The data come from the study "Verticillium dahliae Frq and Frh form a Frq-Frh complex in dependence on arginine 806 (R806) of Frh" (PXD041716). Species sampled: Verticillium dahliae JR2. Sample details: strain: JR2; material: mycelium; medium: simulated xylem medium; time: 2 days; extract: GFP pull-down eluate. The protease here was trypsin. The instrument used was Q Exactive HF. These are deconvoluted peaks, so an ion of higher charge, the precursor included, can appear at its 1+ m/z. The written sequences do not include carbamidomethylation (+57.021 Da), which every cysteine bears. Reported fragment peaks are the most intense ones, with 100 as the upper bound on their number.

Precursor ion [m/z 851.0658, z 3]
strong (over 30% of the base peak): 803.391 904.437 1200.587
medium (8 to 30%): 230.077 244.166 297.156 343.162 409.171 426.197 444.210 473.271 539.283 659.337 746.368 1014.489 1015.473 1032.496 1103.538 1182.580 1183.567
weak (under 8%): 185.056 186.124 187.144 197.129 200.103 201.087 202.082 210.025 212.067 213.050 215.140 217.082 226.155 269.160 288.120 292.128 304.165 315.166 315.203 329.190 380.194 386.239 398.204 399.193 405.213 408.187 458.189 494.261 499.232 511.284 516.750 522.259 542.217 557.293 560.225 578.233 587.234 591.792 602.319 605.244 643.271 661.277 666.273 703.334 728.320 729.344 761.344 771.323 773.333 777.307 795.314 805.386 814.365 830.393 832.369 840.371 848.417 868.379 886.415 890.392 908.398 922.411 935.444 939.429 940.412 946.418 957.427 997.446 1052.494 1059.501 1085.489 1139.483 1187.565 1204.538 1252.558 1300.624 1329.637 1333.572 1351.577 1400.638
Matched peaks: 187.14 = internal-LT-CO | 197.13 = internal-LT-H2O | 200.10 = internal-AQ | 201.09 = internal-EA | 202.08 = a2 | 212.07 = b2-H2O | 213.05 = b2-NH3 | 215.14 = internal-LT | 217.08 = internal-SE | 226.16 = y2-H2O | 230.08 = b2 | 244.17 = y2 | 288.12 = internal-SEA | 292.13 = internal-W[+3.9949]T | 297.16 = internal-PAQ | 304.17 = internal-LW[+3.9949] | 315.17 = a3 | 315.20 = y3 | 343.16 = b3 | 386.24 = y4 | 398.20 = internal-PAQT | 405.21 = internal-TLW[+3.9949] | 426.20 = b4-H2O | 444.21 = b4 | 473.27 = y5 | 516.75 = y11++ | 539.28 = b5-H2O | 557.29 = b5 | 591.79 = y13-H2O++ | 602.32 = y6 | 659.34 = y7 | 746.37 = y8 | 803.39 = y9 | 848.42 = b7 | 904.44 = y10 | 935.44 = b8 | 1014.49 = y11-H2O | 1015.47 = y11-NH3 | 1032.50 = y11 | 1103.54 = y12 | 1182.58 = y13-H2O | 1183.57 = y13-NH3 | 1200.59 = y13 | 1204.54 = b11-H2O | 1329.64 = y14
Rank 1: DNLTLW[+3.9949]TSSEAEPAQTGSGESAAPK (0.90)
Elemental formula: C106H167N29O44
Cleavages seen: 19 of 24
Measured neutral mass: 2550.176 Da
Residues the ladder does not order: D1-N2, W6-T7, S9-A11, P24-K25